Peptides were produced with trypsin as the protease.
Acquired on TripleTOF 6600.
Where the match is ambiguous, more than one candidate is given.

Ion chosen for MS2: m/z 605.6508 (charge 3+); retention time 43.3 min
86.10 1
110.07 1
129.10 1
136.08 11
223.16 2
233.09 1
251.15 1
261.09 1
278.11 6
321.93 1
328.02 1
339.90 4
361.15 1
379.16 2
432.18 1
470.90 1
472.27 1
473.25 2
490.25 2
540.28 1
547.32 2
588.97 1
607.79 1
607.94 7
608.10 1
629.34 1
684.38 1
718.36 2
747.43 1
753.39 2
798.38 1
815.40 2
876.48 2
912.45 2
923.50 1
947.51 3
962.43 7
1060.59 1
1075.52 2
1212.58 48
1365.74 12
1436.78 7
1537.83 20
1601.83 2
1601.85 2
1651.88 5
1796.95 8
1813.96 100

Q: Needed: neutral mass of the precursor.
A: Result 1813.931 Da; calc: (m/z − 1.00728) × 3.

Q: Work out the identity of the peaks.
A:
imm. L/I 86.10
imm. H 110.07
imm. Y 136.08
b2-NH3+ 261.09
b2+ 278.11
b3-H2O+ 361.15
b3+ 379.16
b4-H2O+ 432.18
y5+ 547.32
y7+ 747.43
y8+ 876.48
y9+ 947.51
y10+ 1060.59
y13+ 1365.74
y14+ 1436.78
y15+ 1537.83
y16+ 1651.88

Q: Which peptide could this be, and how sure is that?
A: {"YNTAPAHIAETVSKKQG": "secure"}